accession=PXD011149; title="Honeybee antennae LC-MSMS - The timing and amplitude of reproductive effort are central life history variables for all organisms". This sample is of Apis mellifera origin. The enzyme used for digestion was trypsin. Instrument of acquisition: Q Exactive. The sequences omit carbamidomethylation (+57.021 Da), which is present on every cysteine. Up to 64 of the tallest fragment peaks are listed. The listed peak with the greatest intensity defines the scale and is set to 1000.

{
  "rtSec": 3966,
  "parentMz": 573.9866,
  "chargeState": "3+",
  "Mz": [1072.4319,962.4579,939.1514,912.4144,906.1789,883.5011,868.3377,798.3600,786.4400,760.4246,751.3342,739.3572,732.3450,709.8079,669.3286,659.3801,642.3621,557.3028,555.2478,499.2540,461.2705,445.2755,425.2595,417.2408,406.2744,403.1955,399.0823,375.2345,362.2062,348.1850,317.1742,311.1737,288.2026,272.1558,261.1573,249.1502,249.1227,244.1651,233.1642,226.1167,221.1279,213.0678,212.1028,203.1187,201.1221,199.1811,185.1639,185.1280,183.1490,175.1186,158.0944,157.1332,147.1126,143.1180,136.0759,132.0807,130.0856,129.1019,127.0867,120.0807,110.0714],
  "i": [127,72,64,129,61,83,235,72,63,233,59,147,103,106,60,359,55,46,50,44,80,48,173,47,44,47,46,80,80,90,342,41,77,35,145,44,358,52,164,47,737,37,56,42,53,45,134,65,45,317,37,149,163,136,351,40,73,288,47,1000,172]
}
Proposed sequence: FLTFIQSPNVQANLK
Match probability: 0.90
Close rivals: none
Monoisotopic mass: 1718.9356 Da | Precursor error: +1.4 ppm | Bond coverage: 6 of 14 | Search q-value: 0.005 | Species: Apis mellifera | Neutral mass: 1718.938 Da | Order not fixed by the main ion series: F1-L2, F4-S7, N9-Q11, A12-L14
Peaks accounted for: 120.0807: imm. F, 129.1019: y1-18, 130.0856: y1-17, 147.1126: y1, 233.1642: a2, 261.1573: b2, 362.2062: b3, 445.2755: y4, 786.4400: y7, 883.5011: y8